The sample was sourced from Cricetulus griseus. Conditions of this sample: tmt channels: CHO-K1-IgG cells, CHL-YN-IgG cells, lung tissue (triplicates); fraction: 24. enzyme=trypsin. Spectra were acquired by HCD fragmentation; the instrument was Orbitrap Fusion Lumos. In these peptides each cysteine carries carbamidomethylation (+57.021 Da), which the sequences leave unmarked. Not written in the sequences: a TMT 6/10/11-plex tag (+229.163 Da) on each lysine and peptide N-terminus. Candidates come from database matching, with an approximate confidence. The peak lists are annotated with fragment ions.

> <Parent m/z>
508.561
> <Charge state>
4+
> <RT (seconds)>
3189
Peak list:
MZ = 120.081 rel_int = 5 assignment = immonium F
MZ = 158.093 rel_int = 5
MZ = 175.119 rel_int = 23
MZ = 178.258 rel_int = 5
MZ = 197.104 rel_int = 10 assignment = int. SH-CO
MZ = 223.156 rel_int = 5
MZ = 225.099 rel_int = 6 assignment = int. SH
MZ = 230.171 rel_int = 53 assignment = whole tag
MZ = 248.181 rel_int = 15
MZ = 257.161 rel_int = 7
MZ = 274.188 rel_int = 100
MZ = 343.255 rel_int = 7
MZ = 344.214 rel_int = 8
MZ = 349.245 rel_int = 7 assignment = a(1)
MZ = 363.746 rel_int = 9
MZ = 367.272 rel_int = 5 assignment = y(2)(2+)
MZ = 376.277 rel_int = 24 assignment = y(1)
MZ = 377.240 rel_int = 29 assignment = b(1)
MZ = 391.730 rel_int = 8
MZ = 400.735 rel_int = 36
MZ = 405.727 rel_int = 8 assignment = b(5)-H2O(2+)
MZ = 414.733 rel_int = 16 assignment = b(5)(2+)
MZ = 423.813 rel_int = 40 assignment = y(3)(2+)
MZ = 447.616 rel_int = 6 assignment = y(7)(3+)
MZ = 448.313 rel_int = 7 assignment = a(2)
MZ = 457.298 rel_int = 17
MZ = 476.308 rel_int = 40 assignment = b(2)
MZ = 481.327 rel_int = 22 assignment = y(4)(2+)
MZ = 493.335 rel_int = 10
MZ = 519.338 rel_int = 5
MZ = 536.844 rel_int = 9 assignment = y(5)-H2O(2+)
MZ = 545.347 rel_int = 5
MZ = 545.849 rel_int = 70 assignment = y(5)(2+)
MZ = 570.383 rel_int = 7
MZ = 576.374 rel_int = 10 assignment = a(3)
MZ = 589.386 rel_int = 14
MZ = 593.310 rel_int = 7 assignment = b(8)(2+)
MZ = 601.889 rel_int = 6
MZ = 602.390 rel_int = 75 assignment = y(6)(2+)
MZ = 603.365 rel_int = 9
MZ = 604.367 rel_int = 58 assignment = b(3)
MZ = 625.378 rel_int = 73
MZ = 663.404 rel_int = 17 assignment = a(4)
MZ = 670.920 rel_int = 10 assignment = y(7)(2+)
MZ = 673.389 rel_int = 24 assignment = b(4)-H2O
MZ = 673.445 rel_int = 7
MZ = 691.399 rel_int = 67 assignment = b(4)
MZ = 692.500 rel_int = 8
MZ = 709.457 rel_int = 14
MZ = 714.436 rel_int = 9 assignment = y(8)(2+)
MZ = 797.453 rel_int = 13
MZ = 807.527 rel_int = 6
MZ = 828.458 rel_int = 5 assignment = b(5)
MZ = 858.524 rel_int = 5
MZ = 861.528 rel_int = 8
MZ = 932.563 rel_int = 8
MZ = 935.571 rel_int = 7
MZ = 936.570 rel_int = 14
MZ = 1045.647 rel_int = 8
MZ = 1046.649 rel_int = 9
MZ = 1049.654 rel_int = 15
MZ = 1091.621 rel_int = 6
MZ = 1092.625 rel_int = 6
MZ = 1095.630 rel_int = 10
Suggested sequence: FVQSHLEDLKK
Confidence in the match: very high
Mods: only the fixed ones
Calculated monoisotopic mass: 2030.2133 Da
Explained intensity: 55%
Residues whose order the peaks leave open: none